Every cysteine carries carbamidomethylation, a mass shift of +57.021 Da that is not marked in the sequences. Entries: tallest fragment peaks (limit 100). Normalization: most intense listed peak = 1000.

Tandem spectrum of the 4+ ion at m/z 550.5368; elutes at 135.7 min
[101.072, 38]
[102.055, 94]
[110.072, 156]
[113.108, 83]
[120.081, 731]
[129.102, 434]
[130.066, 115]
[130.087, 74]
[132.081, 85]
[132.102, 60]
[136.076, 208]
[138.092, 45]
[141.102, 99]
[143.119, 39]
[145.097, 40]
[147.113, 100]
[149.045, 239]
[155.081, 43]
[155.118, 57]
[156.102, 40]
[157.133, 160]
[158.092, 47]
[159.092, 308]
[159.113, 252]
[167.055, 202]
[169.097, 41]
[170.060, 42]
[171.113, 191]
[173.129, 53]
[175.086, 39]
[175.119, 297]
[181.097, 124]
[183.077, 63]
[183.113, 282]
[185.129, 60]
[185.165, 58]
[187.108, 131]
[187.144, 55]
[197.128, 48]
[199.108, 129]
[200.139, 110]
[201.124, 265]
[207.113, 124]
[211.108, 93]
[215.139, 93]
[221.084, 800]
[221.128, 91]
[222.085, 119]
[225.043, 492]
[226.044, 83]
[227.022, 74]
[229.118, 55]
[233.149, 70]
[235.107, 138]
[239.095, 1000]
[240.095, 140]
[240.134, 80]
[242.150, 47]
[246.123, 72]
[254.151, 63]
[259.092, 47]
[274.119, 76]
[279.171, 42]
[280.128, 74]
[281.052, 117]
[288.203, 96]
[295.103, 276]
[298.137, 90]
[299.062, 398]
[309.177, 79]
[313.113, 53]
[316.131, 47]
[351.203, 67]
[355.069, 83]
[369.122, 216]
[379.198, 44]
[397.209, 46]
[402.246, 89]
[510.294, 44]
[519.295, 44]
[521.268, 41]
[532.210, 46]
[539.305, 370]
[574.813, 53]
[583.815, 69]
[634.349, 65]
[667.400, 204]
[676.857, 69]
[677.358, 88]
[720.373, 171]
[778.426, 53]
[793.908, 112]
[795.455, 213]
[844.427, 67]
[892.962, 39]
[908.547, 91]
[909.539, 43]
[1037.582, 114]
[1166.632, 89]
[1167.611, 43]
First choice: EVSVPTFSWEEIQKHNLR, 99%
Modified residues: none | Calculated monoisotopic mass: 2198.1120 Da | Explained intensity: 32% | Cleavages seen: 15 of 17 | From protein: Acyl-CoA 6-desaturase (FADS2, O95864) | Species: Homo sapiens | Observed mass: 2198.118 Da
Ion assignments:
F immonium: 120.081
y_4: 539.305
W immonium: 159.092
y_1: 175.119
a_2: 201.124
y_6: 795.455
y_5: 667.400
y_11^2: 720.373
H immonium: 110.072
y_8: 1037.582
y_12^2: 793.908
y_2: 288.203
a_1: 102.055
b_2-18: 211.108
y_7: 908.547
b_3-18: 298.137
y_3: 402.246
y_9: 1166.632
y_10^2 M+1: 677.358
y_10^2: 676.857
y_9^2: 583.815
y_13^2: 844.427
b_2: 229.118
y_9-18^2: 574.813
y_6-17: 778.426
y_1-17: 158.092
b_4-18: 397.209
y_8^2: 519.295
y_8-18^2: 510.294
y_14^2: 892.962
Q immonium: 101.072

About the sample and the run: Species of origin: Homo sapiens. The sample: material: primary fibroblasts; treatment: interleukin 1-beta; extract: cytoplasmic fraction; method: Q Exactive, data-dependent, label-free. Digestion was done with trypsin. Note that fragmentation was by HCD.